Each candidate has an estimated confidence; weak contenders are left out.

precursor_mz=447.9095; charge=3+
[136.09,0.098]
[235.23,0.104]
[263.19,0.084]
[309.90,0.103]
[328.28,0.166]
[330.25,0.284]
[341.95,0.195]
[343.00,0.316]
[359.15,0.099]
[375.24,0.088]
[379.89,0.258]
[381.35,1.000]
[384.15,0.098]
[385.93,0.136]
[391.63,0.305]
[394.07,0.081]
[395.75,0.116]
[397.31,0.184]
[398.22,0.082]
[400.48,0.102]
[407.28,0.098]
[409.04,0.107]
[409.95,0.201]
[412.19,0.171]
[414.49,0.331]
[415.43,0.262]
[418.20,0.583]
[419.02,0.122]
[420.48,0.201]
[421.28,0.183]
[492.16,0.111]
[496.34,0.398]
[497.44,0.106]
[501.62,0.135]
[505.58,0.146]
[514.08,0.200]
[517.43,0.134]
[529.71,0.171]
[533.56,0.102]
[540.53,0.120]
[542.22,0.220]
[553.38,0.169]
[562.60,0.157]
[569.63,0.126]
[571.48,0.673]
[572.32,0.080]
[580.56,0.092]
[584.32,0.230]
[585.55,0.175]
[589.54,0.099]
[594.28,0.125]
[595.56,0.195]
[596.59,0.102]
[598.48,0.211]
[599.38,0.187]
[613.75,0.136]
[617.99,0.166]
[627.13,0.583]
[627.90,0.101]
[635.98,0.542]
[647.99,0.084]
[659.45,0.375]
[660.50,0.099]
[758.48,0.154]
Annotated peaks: no assignments
Best hit: no reliable match
Measured neutral mass: 1340.707 Da

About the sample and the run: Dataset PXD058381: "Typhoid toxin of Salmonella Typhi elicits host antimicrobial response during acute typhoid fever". Organism: Homo sapiens. Plasma immunodepleted of 14 abundant proteins (MARS-14), acetone precipitated, S-Trap trypsin digestion; nanoLC (125 min gradient, C18) on Orbitrap Elite, label-free quantification with MaxQuant. Recorded for this sample: material: blood plasma, immunodepleted of 14 abundant proteins. Peptides were generated by digestion with trypsin. Precursors were fragmented using CID; instrument: LTQ Orbitrap Elite. Fragment m/z values are accurate only to about 0.5.